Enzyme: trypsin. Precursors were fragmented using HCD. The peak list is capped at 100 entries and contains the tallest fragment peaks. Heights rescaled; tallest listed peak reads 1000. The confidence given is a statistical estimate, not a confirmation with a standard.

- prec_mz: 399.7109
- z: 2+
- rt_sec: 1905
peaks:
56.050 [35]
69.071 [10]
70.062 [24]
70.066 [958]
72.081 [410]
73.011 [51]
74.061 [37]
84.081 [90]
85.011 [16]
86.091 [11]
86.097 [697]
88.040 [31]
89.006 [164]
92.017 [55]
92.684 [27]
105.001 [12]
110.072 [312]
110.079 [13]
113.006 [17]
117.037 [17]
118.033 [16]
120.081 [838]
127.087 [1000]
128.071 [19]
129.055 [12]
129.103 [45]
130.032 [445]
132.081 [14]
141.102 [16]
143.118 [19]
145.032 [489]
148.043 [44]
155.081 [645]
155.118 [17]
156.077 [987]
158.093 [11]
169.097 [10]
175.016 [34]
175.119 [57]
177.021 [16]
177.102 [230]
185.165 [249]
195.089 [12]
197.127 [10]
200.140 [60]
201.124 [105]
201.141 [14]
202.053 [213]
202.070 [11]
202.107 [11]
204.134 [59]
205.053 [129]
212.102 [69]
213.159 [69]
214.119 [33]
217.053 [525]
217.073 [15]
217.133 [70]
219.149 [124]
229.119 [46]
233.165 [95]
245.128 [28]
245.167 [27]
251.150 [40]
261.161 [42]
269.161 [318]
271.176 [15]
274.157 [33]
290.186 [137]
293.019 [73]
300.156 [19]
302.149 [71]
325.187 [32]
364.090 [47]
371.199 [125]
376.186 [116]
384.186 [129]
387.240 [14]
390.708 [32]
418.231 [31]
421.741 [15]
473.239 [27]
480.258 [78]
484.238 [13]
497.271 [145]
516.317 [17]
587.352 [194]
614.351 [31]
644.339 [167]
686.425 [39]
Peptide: GPFIDLH 99%
Modifications: none | Elemental formula: C38H55N9O10 | Monoisotopic mass: 797.4072 Da | Explained intensity: 59% | Bonds covered: 6 of 6 | Observed mass: 797.407 Da | Residues the ladder does not order: none
Assigned peaks: immonium P = 70.07; immonium L/I = 86.10; immonium D = 88.04; immonium H = 110.07; immonium F = 120.08; a2 = 127.09; b2 = 155.08; y1 = 156.08; int. ID-28 = 201.12; int. PF-28 = 217.13; int. ID = 229.12; int. FI-28 = 233.17; int. PF = 245.13; y2-18 = 251.15; int. FI = 261.16; y2 = 269.16; a3 = 274.16; b3 = 302.15; y6^2+ = 371.20; int. FID = 376.19; y3 = 384.19; p-18^2+ = 390.71; int. PFID = 473.24; y4 = 497.27; y5 = 644.34